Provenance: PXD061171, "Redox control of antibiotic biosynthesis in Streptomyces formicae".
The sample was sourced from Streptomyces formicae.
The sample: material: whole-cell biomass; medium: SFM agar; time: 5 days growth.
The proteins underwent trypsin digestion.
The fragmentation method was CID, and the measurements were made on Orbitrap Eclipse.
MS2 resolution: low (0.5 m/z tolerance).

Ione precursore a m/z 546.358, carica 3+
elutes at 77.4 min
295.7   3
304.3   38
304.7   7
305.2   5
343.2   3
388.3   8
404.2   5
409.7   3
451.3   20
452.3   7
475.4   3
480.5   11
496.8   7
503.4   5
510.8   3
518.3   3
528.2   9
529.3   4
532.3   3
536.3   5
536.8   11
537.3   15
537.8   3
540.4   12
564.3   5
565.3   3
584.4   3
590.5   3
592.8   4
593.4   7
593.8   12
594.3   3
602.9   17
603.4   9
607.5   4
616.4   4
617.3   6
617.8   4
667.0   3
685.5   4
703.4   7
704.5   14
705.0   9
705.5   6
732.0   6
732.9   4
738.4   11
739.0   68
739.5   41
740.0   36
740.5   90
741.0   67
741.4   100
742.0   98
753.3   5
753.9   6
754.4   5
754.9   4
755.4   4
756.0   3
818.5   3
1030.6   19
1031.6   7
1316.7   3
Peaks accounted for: 451.3 [y1], 607.5 [y2], 304.3 [y2 2+], 617.3 [y8 2+], 404.2 [b1], 503.4 [b2], 616.4 [b3], 703.4 [b4], 1030.6 [b7], 593.8 [b8 2+], 590.5 [y2-NH3], 704.5 [y3-H2O], 685.5 [b4-H2O], 475.4 [a2], 540.4 [prec-H2O 3+], 452.3 [y1 isotope], 1031.6 [b7 isotope]
Putative IDs:
1. [+304.2071]-VVLSVLDRK[+304.2071] (prob. 0.90)
PTMs: a TMTpro tag on the N-terminus and a TMTpro tag on K9 | Share of listed intensity explained: 19% | Bond coverage: 6 of 8 | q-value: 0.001 | Source protein: Protein translocase subunit SecA (secA, A0A291Q9L4) | Position in protein: 781-789 | Precursor neutral mass: 1636.052 Da | Order not fixed by the main ion series: V5-D7